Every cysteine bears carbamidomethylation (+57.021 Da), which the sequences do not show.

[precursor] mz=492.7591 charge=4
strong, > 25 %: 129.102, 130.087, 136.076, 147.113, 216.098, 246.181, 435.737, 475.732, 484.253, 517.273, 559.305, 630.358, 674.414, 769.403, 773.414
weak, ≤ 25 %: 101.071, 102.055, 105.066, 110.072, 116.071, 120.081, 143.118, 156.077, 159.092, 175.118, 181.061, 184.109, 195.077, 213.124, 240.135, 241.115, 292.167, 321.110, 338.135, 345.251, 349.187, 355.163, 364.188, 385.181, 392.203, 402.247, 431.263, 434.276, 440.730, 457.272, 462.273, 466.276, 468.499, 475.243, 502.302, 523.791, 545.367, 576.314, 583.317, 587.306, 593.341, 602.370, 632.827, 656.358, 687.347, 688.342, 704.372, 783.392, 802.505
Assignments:
147.113	y1
246.181	y2
345.251	y3
545.367	y5
674.414	y6
802.505	y7
466.276	y8²⁺
523.791	y9²⁺
559.305	y10²⁺
632.827	y11²⁺
292.167	b2
349.187	b3
462.273	b4
576.314	b5
704.372	b6
129.102	y1-H2O
130.087	y1-NH3
457.272	y8-H2O²⁺
688.342	y12-NH3²⁺
687.347	b6-NH3
434.276	a4
101.071	immonium Q
102.055	immonium E
136.076	immonium Y
Rank 1: KYGLNQM[Oxidation]ADEKESLVVK 99%
Chemical formula: C85H142N22O29S
Precursor mass error: +2.0 ppm
Explained intensity: 43%
Bond coverage: 14 of 16

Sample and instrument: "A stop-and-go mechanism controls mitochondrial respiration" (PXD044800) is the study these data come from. The sample under study is from Saccharomyces cerevisiae. Mitochondria solubilised in digitonin for blue-native PAGE slices, or in Laemmli buffer for SDS-PAGE sections; in-gel tryptic digestion; nano-LC C18 reversed phase; Orbitrap Exploris 480, positive mode, data-dependent HCD MS/MS, label-free. Experimental condition: material: mitochondria. Peptides were generated by digestion with trypsin. Acquired on Orbitrap Exploris 480.